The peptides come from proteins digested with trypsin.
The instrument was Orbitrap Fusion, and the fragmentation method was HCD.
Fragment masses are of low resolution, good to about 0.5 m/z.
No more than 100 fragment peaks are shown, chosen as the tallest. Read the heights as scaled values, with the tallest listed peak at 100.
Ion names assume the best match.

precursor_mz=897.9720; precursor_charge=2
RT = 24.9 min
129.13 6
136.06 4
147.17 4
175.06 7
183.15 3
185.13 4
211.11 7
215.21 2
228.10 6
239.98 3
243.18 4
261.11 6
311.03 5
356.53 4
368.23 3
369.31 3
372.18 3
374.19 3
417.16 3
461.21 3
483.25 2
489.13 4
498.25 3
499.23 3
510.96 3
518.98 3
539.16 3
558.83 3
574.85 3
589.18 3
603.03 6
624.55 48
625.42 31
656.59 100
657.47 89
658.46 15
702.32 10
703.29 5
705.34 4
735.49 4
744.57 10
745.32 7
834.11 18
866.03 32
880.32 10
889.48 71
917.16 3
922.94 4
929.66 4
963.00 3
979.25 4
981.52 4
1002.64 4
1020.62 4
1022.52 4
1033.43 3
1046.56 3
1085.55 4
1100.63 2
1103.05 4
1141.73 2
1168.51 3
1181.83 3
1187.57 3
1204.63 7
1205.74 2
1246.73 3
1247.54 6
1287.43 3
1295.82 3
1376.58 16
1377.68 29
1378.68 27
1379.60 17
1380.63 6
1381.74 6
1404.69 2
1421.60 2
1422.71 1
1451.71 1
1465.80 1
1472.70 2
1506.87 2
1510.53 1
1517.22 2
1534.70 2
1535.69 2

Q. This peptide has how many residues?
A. Residues: 15.

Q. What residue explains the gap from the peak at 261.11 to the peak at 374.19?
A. The peaks are 113.08 apart, matching leucine or isoleucine (L/I) with residue mass 113.08.

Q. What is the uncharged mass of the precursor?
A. 1793.929 Da = 2 × (m/z − 1.00728).

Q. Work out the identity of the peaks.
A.
129.13: y1-H2O
147.17: y1
243.18: y2-H2O
261.11: y2
372.18: b3
374.19: y3
461.21: y4
483.25: b4-NH3
702.32: b12-H2O^2
834.11: y14^2
981.52: y8
1204.63: b10-NH3
1205.74: b10-NH3+i
1295.82: y11
1404.69: b12-NH3
1421.60: b12
1422.71: b12+i
1534.70: b13
1535.69: b13+i

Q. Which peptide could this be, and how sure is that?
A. QGWQNSIRHNLSLNK
Reliability: 0.99

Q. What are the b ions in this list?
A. b3, b12 and b13.

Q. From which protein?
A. Forkhead box protein G1 (Foxg1, Q60987), residues 215 to 229.

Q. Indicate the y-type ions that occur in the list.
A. y1, y2, y3, y4, y8, y11 and y14.